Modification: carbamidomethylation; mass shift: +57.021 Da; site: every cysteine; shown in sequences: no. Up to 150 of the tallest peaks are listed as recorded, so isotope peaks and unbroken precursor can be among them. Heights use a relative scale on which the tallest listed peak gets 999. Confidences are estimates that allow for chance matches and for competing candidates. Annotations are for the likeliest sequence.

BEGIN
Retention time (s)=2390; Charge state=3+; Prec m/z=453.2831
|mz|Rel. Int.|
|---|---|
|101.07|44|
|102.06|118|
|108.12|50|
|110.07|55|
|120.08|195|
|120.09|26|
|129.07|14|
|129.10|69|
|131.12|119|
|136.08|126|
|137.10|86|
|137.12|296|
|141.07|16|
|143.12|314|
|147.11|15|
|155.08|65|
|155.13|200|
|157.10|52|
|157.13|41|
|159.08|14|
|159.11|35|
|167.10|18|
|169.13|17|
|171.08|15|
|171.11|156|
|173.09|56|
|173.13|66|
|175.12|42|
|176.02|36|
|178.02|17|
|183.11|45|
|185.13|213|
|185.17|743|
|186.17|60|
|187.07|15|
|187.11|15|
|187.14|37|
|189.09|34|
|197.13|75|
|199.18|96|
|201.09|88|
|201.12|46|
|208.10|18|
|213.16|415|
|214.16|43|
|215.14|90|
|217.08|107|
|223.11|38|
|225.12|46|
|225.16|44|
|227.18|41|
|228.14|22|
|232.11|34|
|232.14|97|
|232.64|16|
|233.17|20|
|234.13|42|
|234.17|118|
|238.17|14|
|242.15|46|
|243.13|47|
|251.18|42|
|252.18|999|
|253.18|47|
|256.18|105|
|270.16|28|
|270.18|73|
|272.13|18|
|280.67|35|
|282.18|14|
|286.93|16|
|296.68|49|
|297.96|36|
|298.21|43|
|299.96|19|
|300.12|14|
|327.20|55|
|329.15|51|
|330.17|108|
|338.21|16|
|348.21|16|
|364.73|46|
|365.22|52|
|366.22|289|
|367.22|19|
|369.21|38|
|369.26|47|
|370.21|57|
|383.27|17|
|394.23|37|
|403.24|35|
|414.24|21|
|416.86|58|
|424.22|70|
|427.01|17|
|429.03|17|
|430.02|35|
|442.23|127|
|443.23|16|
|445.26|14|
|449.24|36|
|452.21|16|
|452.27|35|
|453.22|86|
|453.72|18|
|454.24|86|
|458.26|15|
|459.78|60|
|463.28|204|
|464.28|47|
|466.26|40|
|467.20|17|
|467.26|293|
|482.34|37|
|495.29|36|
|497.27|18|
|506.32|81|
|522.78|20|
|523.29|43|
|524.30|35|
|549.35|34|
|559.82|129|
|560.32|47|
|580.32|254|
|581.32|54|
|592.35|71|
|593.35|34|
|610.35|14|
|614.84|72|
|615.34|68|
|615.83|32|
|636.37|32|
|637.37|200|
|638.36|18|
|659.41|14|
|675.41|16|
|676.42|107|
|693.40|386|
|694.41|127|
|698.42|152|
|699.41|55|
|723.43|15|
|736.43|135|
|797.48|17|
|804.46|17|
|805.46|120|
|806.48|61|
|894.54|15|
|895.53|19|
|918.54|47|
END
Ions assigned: none
Putative IDs: unidentified

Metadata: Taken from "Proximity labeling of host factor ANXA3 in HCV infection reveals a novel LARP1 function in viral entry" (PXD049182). Experimental condition: organism: Homo sapiens; hepatitis C virus; strain: Huh7.5; material: cell lysate streptavidin pull-down; extract: biotinylated proteins, streptavidin enrichment, in-gel trypsin digest. For digestion, trypsin was used. Acquired on Q Exactive with HCD.